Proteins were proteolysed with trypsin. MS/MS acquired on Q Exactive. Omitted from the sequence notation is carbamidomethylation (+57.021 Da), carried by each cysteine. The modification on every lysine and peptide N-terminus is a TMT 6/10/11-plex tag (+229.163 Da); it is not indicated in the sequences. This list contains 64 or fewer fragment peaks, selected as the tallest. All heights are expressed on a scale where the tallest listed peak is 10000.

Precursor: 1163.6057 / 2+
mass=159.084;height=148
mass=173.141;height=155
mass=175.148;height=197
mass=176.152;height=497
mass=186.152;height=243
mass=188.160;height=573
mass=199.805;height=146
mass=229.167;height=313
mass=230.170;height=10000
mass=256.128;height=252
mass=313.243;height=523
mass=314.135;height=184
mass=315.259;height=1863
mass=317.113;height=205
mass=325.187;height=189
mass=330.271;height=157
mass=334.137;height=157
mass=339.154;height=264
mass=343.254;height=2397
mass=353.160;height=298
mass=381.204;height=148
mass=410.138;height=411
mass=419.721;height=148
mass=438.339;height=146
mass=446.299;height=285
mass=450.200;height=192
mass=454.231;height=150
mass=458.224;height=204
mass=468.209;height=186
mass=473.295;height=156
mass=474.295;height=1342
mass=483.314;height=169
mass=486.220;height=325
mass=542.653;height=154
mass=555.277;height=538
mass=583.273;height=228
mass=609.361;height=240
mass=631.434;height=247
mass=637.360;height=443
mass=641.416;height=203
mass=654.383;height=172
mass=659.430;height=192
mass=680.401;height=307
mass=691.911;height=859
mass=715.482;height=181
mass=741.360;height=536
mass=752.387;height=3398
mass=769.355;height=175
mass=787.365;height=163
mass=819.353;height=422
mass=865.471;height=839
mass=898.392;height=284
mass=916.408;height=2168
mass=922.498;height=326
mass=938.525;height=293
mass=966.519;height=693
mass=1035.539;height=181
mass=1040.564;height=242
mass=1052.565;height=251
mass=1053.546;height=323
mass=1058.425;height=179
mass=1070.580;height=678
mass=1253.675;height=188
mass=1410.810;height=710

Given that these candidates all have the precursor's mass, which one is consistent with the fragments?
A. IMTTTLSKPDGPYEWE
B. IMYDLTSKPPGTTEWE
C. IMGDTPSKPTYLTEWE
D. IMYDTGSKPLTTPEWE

B, sequence IMYDLTSKPPGTTEWE. b and y ions matched: 3 for A, 11 for B, 3 for C and 5 for D.

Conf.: 0.99
What each peak is: y2 +WE 334.137 | y7 819.353 | y8 +P 916.408 | b1 +I 343.254 | b2 +M 474.295 | b3 +Y 637.360 | b4 +D 752.387 | b5 +L 865.471 | b6 +T 966.519 | b7 +S 1053.546 | b8 +K 1410.810 | y8-H2O 898.392 | b7-H2O 1035.539 | a1 315.259 | a2 446.299 | a3 609.361 | a6 938.525 | int(PGT) 256.128 | int(MYD) 410.138 | int(PPGTT) 454.231 | int(PGTTE) 486.220 | int(PPGTTE) 583.273 | int(LTSK) 659.430 | tag ion 230.170